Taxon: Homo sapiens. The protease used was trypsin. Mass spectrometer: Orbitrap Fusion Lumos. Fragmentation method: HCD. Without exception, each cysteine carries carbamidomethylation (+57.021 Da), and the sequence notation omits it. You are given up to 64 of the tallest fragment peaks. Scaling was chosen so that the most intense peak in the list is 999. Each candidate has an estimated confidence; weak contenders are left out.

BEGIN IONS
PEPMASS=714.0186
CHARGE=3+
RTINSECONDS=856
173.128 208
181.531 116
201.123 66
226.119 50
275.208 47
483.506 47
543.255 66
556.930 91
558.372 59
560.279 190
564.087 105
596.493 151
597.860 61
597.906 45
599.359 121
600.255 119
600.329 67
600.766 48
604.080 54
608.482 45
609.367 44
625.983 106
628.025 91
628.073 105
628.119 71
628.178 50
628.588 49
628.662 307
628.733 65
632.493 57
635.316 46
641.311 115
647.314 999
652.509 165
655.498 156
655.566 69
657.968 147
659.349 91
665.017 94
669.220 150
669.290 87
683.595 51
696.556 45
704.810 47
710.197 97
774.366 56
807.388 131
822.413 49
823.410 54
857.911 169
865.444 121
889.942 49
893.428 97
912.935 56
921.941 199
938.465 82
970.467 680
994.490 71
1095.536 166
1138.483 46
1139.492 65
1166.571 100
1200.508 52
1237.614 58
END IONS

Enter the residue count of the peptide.
21 amino acid residues.

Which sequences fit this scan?
TVPGATTTSSAATETM(ox)ENVKK
Estimated confidence: near certain, 99%
Other contenders: none in contention

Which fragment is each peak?
m/z 275.208: y2
m/z 865.444: y7
m/z 994.490: y8
m/z 1095.536: y9
m/z 1166.571: y10
m/z 1237.614: y11
m/z 807.388: y15++
m/z 857.911: y16++
m/z 893.428: y17++
m/z 921.941: y18++
m/z 970.467: y19++
m/z 647.314: y19+++
m/z 201.123: b2
m/z 600.329: y5-NH3
m/z 889.942: y18-CH4SO++
m/z 912.935: y18-H2O++
m/z 938.465: y19-CH4SO++
m/z 173.128: a2
m/z 226.119: internal-PGA